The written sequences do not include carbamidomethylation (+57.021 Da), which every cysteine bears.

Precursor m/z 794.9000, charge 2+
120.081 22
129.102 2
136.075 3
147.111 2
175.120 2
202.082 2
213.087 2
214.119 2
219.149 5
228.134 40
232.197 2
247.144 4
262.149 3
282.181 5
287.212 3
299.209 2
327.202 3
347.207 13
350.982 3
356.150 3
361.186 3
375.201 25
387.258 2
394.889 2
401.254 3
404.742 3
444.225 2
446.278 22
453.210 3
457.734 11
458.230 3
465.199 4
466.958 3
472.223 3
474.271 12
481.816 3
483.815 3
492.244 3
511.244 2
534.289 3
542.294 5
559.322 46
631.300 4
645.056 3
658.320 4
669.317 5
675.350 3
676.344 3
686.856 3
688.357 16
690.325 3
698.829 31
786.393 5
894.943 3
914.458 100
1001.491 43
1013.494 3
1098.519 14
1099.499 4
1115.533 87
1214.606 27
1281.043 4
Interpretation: GGLFVNSPEEPSLSR (99%)
PTMs: none
Chemical formula: C69H109N19O24
Theoretical neutral mass: 1587.7893 Da
Precursor mass error: -2.4 ppm
Intensity explained: 79%
Protein match: Bifunctional epoxide hydrolase 2 (EPHX2, P34913)
Taxon: Homo sapiens
Observed mass: 1587.785 Da
Order not shown by the fragments: G1-L3, P8-E9, P11-L13
Fragment annotation: immonium F = 120.081; y1 = 175.120; int(NS) = 202.082; int(VN) = 214.119; int(FV-CO) = 219.149; b3 = 228.134; int(FV) = 247.144; y2 = 262.149; a4 = 347.207; int(FVN) = 361.186; b4 = 375.201; a5 = 446.278; y8++ = 457.734; b5 = 474.271; y9-H2O++ = 492.244; y5-NH3 = 542.294; y5 = 559.322; b7-NH3 = 658.320; b7 = 675.350; y6 = 688.357; parent-NH3++ = 786.393; y8 = 914.458; y9 = 1001.491; y10-NH3 = 1098.519; y10 = 1115.533; y11 = 1214.606

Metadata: Species: Homo sapiens. Method used for fragmentation: HCD.